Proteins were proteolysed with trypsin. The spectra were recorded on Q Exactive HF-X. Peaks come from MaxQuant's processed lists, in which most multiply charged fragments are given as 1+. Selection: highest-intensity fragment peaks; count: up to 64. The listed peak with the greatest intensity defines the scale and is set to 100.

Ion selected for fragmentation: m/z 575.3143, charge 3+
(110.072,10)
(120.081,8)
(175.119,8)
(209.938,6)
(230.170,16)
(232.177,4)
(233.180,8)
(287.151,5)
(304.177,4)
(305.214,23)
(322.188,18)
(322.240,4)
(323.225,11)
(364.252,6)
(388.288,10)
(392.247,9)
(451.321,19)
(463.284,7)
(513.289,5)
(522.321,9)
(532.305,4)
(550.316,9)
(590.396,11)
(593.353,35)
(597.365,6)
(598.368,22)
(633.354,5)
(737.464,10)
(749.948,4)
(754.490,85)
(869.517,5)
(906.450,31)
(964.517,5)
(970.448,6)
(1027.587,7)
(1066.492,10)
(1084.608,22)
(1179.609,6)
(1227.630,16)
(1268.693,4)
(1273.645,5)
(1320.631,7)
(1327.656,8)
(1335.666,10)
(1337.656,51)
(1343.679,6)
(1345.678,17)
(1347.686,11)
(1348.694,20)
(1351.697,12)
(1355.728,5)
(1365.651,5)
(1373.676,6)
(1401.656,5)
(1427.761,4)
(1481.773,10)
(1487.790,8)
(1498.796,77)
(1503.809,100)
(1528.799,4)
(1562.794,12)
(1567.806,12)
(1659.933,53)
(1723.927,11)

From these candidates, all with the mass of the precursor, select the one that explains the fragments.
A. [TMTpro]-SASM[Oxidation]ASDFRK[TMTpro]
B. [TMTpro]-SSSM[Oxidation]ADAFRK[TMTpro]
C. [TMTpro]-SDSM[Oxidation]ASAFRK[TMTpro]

Answer: A
Count the b and y ions that match: 8 for A, 4 for B and 4 for C.

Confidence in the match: confident, 99%
What each peak is: 754.490 is y3, 906.450 is b7-CH4SO, 305.214 is tag ion, 451.321 is y1, 590.396 is y2-NH3, 1723.927 is precursor, 737.464 is y3-NH3, 522.321 is a3, 392.247 is b1, 550.316 is b3, 120.081 is immonium F, 1027.587 is y6, 463.284 is b2, 970.448 is b7, 364.252 is a1, 633.354 is b4-CH4SO, 869.517 is y4, 532.305 is b3-H2O, 1268.693 is y9-CH4SO